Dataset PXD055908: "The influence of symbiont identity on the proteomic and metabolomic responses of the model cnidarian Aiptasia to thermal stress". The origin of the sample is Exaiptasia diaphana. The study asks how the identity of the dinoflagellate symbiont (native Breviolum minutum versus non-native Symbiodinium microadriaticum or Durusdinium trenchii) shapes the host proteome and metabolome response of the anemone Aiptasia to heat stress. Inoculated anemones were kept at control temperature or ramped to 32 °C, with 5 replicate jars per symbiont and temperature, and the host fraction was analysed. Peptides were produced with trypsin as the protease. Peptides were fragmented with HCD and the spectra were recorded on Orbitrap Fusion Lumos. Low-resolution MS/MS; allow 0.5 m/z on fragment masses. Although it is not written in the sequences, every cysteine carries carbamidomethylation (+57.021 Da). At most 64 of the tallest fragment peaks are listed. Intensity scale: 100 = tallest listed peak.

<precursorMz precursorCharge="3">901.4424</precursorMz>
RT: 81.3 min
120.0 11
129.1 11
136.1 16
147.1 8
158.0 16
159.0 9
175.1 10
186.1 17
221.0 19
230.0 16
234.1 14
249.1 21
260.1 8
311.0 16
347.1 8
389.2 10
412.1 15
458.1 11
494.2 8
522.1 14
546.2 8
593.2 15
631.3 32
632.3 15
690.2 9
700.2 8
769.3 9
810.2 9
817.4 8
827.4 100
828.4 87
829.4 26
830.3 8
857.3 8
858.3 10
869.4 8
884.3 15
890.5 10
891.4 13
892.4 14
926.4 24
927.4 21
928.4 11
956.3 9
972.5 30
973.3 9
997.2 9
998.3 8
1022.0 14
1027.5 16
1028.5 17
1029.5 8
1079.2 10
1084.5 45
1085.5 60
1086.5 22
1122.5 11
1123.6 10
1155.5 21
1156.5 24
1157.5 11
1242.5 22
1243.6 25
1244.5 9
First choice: NAGTDSNVYFQIFGDRGDTGVVELK (prob. 0.90)
PTMs: none | Formula: C118H180N32O41 | Monoisotopic mass: 2701.2984 Da | Precursor mass error: +2.6 ppm | Explained intensity: 17% | Bonds covered: 10 of 24 | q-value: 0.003 | Protein: PLAT domain-containing protein (A0A913YSR0) | Position in protein: 1154-1178 | Species: Exaiptasia diaphana | Order not fixed by the main ion series: N1-A2, G3-D5, Q11-V22
Peak annotations:
120.0 11 imm. F
129.1 11 y1-H2O
136.1 16 imm. Y
147.1 8 y1
158.0 16 a2
159.0 9 ?
175.1 10 ?
186.1 17 b2
221.0 19 ?
230.0 16 ?
234.1 14 ?
249.1 21 ?
260.1 8 y2
311.0 16 ?
347.1 8 ?
389.2 10 y3
412.1 15 ?
458.1 11 ?
494.2 8 ?
522.1 14 ?
546.2 8 b6
593.2 15 ?
631.3 32 ?
632.3 15 ?
690.2 9 ?
700.2 8 ?
769.3 9 ?
810.2 9 ?
817.4 8 y15^2
827.4 100 ?
828.4 87 ?
829.4 26 ?
830.3 8 ?
857.3 8 ?
858.3 10 ?
869.4 8 ?
884.3 15 ?
890.5 10 ?
891.4 13 y16^2
892.4 14 ?
926.4 24 ?
927.4 21 ?
928.4 11 ?
956.3 9 ?
972.5 30 y17^2
973.3 9 ?
997.2 9 ?
998.3 8 ?
1022.0 14 y18^2
1027.5 16 ?
1028.5 17 ?
1029.5 8 ?
1079.2 10 y19^2
1084.5 45 ?
1085.5 60 ?
1086.5 22 ?
1122.5 11 y20^2
1123.6 10 ?
1155.5 21 ?
1156.5 24 ?
1157.5 11 ?
1242.5 22 ?
1243.6 25 ?
1244.5 9 ?